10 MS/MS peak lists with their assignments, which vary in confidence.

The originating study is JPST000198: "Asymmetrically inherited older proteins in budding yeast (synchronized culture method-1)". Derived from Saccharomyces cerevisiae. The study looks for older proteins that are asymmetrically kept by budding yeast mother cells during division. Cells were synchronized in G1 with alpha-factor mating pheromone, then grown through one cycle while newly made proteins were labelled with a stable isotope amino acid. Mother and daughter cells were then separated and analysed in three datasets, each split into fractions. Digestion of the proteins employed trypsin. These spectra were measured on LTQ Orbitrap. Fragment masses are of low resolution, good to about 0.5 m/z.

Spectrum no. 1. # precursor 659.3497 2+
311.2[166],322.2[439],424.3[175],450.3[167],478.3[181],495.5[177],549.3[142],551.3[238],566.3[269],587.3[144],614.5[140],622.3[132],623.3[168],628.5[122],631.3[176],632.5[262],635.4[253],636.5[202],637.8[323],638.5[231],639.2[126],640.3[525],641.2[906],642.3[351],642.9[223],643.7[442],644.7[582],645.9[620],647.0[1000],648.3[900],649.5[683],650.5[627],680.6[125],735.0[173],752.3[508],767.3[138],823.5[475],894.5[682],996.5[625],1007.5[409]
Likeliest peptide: NPVLAANSTQFR, probability 99%
Matched intensity: 32%; From protein: Invertase 2 (SUC2, P00724); Species: Saccharomyces cerevisiae; Residues whose order the peaks leave open: N1-V3, N7-S8, F11-R12
Explained peaks:
b3: 311.2
y2: 322.2
b4: 424.3
y3: 450.3
b5-NH3: 478.3
b6-NH3: 549.3
y4: 551.3
b6: 566.3
y6: 752.3
b8: 767.3
y7: 823.5
y8: 894.5
b10: 996.5
y9: 1007.5

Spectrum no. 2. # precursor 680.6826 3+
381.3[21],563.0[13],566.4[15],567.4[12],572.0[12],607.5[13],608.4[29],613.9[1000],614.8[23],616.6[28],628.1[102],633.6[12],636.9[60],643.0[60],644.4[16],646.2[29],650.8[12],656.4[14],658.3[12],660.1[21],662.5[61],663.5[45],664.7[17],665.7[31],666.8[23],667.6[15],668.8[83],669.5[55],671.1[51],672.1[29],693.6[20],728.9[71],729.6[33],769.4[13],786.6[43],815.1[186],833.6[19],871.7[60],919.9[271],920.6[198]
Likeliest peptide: NSPLGDAMPHNVHLAELPK, probability 90%
Matched intensity: 61%; From protein: Nucleolar protein NET1 (NET1, P47035); Species: Saccharomyces cerevisiae; Residues whose order the peaks leave open: N1-S2, G5-D6, P9-K19
Explained peaks:
y17(3+): 613.9
y11(2+): 628.1
y12(2+): 693.6
y13(2+): 728.9
y15(2+): 815.1
y16(2+): 871.7
y17(2+): 919.9

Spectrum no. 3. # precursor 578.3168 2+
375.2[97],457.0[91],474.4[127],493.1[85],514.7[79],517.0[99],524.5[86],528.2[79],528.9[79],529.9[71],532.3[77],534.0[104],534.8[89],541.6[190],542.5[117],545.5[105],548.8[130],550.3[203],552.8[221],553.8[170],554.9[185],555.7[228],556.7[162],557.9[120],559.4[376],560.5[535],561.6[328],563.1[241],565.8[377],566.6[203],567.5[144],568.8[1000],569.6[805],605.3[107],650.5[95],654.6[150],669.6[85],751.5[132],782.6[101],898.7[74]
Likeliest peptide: VVFSPIHSNR, probability 60%
Explained peaks:
y9(2+): 528.9

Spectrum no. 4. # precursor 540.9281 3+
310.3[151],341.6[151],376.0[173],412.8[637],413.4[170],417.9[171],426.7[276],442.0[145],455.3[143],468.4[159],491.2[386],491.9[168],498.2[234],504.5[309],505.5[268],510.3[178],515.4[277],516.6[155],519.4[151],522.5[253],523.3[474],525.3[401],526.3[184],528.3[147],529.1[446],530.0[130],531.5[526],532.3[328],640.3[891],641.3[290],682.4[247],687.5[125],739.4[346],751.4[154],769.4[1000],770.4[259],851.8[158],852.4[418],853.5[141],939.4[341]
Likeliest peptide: C(+57.02)SIHLAGLEDSQYK, probability 99%
Matched intensity: 55%; From protein: Protein arginine N-methyltransferase 1 (HMT1, P38074); Species: Saccharomyces cerevisiae; Residues whose order the peaks leave open: C1-S2, I3-H4, L5-A6, S11-Q12, Y13-K14
Explained peaks:
y2: 310.3
b6(2+): 341.6
b8-H2O(2+): 417.9
b8(2+): 426.7
y7(2+): 442.0
b9(2+): 491.2
b4: 498.2
y4: 525.3
y4 isotope: 526.3
y5: 640.3
y5 isotope: 641.3
b6: 682.4
y12(2+): 687.5
b7: 739.4
y6-H2O: 751.4
y6: 769.4
y6 isotope: 770.4
b8: 852.4
b8 isotope: 853.5
y8: 939.4

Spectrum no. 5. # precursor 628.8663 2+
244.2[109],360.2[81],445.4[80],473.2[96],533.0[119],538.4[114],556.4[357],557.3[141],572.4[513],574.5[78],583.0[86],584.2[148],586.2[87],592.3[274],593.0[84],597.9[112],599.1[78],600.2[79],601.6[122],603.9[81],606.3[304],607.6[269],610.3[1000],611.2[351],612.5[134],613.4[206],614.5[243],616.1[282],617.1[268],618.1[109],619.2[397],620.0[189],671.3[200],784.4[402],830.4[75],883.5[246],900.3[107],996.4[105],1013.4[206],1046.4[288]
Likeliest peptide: LPYVLNAEIPK, probability 99%
Matched intensity: 30%; From protein: Probable tubulin--tyrosine ligase PBY1 (PBY1, P38254); Species: Saccharomyces cerevisiae; Residues whose order the peaks leave open: A7-E8, P10-K11
Explained peaks:
y2: 244.2
b4: 473.2
y5: 557.3
y10(2+): 572.4
b5: 586.2
y6: 671.3
y7: 784.4
y8: 883.5
b8: 900.3
b9-NH3: 996.4
b9: 1013.4
y9: 1046.4

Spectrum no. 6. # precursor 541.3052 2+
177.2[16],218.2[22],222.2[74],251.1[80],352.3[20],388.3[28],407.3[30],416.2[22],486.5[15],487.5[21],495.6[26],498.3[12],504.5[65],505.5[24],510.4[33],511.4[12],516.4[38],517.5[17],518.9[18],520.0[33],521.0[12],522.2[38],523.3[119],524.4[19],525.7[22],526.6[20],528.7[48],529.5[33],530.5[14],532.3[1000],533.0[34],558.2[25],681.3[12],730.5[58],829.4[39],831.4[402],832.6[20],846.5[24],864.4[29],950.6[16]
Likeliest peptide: YSTVVFPLR, probability 60%
Explained peaks:
b2: 251.1
y7(2+): 416.2
a5: 522.2
y6: 730.5
y7: 831.4
y7 isotope: 832.6

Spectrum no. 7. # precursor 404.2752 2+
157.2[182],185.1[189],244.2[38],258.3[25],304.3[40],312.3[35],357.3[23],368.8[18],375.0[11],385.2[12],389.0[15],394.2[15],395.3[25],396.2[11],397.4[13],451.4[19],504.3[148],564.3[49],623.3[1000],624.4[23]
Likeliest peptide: KPPKIPK, probability 85%
Matched intensity: 8%; From protein: Pre-rRNA-processing protein FHL1 (FHL1, P39521); Species: Saccharomyces cerevisiae; Residues whose order the peaks leave open: K1-K4, P6-K7
Explained peaks:
y2: 244.2
y3: 357.3
parent-H2O(2+): 395.3
b4: 451.4
b5: 564.3

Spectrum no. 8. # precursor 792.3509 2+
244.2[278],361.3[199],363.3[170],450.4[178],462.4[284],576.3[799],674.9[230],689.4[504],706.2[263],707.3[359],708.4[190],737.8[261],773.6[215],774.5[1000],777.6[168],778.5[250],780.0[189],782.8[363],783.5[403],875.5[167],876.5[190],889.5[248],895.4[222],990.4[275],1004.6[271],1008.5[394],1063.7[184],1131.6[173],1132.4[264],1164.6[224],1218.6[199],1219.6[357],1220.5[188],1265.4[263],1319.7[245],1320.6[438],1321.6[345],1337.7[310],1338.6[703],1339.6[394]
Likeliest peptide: GC(+57.02)TTC(+57.02)DSLLNTWR, probability 99%
Matched intensity: 33%; From protein: Inositol phosphosphingolipids phospholipase C (ISC1, P40015); Species: Saccharomyces cerevisiae; Residues whose order the peaks leave open: G1-T4, S7-L8, W12-R13
Explained peaks:
y2: 361.3
y3: 462.4
y4: 576.3
y11-H2O(2+): 674.9
y5: 689.4
parent-H2O(2+): 783.5
y7: 889.5
b8: 895.4
b9-H2O: 990.4
y8: 1004.6
b9: 1008.5
y9: 1164.6

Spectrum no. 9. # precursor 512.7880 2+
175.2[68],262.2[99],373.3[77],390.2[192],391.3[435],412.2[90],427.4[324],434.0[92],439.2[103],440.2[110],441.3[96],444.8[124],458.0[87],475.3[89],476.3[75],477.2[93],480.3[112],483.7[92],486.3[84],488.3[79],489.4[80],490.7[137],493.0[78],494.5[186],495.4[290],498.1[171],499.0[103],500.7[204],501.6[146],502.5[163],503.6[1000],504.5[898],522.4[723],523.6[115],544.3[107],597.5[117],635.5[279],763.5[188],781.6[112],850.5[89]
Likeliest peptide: FNQIPLHR, probability 99%
Matched intensity: 37%; From protein: Probable 26S proteasome regulatory subunit p28 (NAS6, P50086); Species: Saccharomyces cerevisiae; Residues whose order the peaks leave open: F1-N2, P5-H7
Explained peaks:
y1: 175.2
b2: 262.2
b3-NH3: 373.3
b3: 390.2
a4: 475.3
b4-NH3: 486.3
parent-H2O(2+): 503.6
y4: 522.4
y5: 635.5
y6: 763.5
b7: 850.5

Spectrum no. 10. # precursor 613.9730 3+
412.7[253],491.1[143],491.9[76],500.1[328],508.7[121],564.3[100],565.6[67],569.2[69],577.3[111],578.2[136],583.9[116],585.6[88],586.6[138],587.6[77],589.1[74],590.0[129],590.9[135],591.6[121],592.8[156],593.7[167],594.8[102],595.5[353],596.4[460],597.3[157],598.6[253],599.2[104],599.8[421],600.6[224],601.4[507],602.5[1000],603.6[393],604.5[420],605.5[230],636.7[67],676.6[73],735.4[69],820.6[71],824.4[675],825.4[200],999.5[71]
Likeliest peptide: QNKPYEQQPYGFGVGK, probability 60%
Explained peaks:
y8(2+): 412.7
b8(2+): 508.7
y6: 564.3
y13(2+): 735.4
y8: 824.4
y8 isotope: 825.4
b8-NH3: 999.5